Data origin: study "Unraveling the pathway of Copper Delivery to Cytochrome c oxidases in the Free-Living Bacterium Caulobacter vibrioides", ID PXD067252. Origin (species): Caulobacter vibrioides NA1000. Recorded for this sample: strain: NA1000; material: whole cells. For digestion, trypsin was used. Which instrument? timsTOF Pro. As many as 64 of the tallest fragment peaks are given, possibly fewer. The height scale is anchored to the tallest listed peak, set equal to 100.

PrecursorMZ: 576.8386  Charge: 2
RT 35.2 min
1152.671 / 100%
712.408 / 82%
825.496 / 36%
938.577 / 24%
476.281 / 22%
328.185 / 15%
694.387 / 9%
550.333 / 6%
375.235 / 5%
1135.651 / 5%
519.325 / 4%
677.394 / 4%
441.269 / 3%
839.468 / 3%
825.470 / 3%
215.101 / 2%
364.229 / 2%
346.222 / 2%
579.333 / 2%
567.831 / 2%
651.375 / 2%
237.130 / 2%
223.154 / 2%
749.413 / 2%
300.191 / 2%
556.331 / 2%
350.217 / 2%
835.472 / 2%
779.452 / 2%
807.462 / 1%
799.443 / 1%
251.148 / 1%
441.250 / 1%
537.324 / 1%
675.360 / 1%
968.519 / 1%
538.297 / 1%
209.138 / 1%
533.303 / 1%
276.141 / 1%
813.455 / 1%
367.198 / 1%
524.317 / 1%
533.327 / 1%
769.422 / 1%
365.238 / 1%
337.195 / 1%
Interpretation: DVLLHVTSLR
Confidence: 99%
PTMs: none
Molecular formula: C51H89N15O15
Calculated monoisotopic mass: 1151.6663 Da
Mass error: -3.1 ppm
Intensity explained: 83%
Cleavages seen: 6 of 9
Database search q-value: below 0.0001
From protein: Cold shock protein cspD (cspD, A0A0H3C7D5)
Labelled peaks: 215.10 b2, 223.15 internal-LH-CO, 251.15 internal-LH, 300.19 a3, 328.19 b3, 350.22 internal-LHV, 375.24 y3, 441.27 b4, 476.28 y4, 519.33 y9++, 567.83 precursor-H2O++, 677.39 b6, 712.41 y6, 825.50 y7, 938.58 y8, 1152.67 precursor